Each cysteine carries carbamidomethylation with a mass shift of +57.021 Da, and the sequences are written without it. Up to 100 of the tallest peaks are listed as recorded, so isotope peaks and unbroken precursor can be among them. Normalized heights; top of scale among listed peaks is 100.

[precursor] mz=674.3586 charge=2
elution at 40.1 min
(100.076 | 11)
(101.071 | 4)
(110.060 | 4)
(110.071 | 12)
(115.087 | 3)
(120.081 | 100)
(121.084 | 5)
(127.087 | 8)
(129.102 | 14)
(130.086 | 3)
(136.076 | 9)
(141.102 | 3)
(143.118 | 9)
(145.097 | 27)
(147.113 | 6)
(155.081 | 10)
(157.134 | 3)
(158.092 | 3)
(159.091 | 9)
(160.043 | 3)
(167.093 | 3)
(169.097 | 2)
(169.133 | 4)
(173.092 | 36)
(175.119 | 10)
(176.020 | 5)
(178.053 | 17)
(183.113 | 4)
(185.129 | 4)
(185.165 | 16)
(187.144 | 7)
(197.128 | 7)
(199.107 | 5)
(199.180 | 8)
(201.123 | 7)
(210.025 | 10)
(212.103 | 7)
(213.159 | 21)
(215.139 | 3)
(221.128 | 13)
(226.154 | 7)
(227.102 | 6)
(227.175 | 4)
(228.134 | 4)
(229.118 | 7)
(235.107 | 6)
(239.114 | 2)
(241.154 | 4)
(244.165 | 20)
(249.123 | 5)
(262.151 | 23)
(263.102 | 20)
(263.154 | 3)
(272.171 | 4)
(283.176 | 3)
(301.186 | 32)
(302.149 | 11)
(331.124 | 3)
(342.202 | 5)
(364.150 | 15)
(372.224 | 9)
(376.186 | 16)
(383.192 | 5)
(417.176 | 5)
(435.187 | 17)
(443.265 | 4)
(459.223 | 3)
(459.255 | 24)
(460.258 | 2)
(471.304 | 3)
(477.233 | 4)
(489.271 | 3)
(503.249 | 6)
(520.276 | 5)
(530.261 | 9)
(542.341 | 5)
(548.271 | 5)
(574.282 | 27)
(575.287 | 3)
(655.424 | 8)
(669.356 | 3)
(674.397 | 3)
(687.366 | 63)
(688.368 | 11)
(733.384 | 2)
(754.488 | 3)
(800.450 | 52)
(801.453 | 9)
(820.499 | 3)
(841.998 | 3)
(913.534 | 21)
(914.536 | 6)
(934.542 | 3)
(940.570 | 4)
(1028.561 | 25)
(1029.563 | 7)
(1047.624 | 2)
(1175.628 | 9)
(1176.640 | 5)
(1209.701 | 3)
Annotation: y1 +K 147.113, y2 +P 244.165, y3 +G 301.186, y4 +A 372.224, y5 +S 459.255, y6 +D 574.282, y7 +I 687.366, y8 +I 800.450, y9 +L 913.534, y10 +D 1028.561, y11 +F 1175.628, b2 +AT 173.092, b4 +FD 435.187, b5 +L 548.271, y1-18 129.102, y1-17 130.086, y2-18 226.154, y3-18 283.176, y7-18 669.356, b2-18 155.081, b3-18 302.149, b4-18 417.176, b5-18 530.261, a2 145.097, a5 520.276, internal-LI-28 199.180, internal-DL-28 201.123, internal-TF-28 221.128, internal-LI 227.175, internal-DL 229.118, internal-FD-28 235.107, internal-TF 249.123, internal-FD 263.102, internal-DSAG 331.124, internal-DLI 342.202, internal-TFD 364.150, internal-FDL 376.186, internal-TFDL 477.233, internal-FDLI 489.271, immonium F 120.081, immonium F 13C 121.084, y5 13C 460.258, y6 13C 575.287, y7 13C 688.368, y8 13C 801.453, y9 13C 914.536, y10 13C 1029.563, y11 13C 1176.640
Rank 1: ATFDLIIDSAGPK
Estimated probability: 0.99
Elemental formula: C61H98N14O20
Calculated mass: 1346.7082 Da
Share of listed intensity explained: 69%
Cleavages seen: 11 of 12
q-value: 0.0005
Residues whose order the peaks leave open: A1-T2

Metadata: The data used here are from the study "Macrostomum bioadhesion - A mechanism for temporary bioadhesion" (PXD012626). Sample: Macrostomum lignano. Conditions of this sample: strain: DV1; material: adhesive footprints. Digestion was done with trypsin. Instrument and fragmentation method: Q Exactive, HCD.